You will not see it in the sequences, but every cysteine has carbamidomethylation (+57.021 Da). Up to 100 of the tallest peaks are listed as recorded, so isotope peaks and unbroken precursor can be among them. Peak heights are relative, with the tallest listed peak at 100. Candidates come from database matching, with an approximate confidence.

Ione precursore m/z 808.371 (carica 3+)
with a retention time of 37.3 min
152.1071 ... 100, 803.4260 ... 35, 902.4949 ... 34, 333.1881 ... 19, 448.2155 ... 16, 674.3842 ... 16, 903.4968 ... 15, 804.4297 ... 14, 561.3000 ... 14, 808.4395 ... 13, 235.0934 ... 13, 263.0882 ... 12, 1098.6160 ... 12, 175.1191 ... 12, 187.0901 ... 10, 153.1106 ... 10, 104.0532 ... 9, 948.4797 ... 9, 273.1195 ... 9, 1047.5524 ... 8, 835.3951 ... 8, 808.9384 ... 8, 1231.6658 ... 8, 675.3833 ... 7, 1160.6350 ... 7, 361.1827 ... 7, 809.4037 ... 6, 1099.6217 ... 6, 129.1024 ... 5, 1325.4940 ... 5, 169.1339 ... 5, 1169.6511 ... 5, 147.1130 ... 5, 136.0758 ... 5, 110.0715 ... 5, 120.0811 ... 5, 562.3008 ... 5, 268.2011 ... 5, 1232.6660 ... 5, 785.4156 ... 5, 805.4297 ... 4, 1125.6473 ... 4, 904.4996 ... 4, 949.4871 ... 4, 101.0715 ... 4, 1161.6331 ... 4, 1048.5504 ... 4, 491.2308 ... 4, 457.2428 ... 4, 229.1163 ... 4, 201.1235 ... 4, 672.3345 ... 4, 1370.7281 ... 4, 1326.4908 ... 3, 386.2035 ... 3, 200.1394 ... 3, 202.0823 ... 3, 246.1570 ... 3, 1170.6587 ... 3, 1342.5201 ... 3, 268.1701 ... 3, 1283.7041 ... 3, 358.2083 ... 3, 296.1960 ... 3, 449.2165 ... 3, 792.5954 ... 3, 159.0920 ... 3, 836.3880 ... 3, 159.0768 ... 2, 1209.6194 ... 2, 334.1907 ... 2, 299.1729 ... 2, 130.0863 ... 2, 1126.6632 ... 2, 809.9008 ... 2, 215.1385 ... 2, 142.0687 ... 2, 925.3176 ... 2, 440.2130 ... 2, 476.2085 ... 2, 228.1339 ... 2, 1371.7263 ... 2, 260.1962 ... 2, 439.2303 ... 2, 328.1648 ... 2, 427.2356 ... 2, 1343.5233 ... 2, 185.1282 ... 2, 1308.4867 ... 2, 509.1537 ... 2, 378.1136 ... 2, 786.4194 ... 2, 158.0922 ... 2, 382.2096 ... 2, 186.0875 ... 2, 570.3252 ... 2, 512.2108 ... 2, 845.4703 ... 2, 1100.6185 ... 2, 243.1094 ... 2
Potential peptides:
1) MMMDSSNQQSNAK(cr)VELLDSAR: 0.99
PTMs: crotonylation on K13
Elemental formula: C97H163N29O37S3
Explained intensity: 51%
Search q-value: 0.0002
Assignments:
mz,ion
101.0715,imm(Q)
104.0532,imm(M)
158.0922,y(1)-NH3
159.0768,int. SA
175.1191,y(1)
186.0875,int. NA
201.1235,int. VE-CO
202.0823,int. SN
229.1163,int. VE
235.0934,a(2)
243.1094,int. NQ
246.1570,y(2)
263.0882,b(2)
268.2011,int. K(cr)V-CO
273.1195,int. SNA
296.1960,int. K(cr)V
333.1881,y(3)
334.1907,y(3) isotope
378.1136,int. MMD
382.2096,int. NAK(cr)
448.2155,y(4)
449.2165,y(4) isotope
509.1537,b(4)
561.3000,y(5)
562.3008,y(5) isotope
674.3842,y(6)
675.3833,y(6) isotope
785.4156,y(7)-H2O
786.4194,y(7)-H2O isotope
803.4260,y(7)
804.4297,y(7) isotope
805.4297,y(7) 2nd isotope
902.4949,y(8)
903.4968,y(8) isotope
904.4996,y(8) 2nd isotope
925.3176,b(8)
1098.6160,y(9)
1099.6217,y(9) isotope
1100.6185,y(9) 2nd isotope
1169.6511,y(10)
1170.6587,y(10) isotope
1283.7041,y(11)
1325.4940,b(12)
1326.4908,b(12) isotope
1370.7281,y(12)
1371.7263,y(12) isotope

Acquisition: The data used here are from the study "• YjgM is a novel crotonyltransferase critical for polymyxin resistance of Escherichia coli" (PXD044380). Taxon: Escherichia coli. Experimental condition: material: whole-cell protein; genotype: wild type; extract: crotonyl-lysine peptide enrichment. Digestion protease: trypsin. Fragmentation was carried out by HCD, with Q Exactive as the instrument.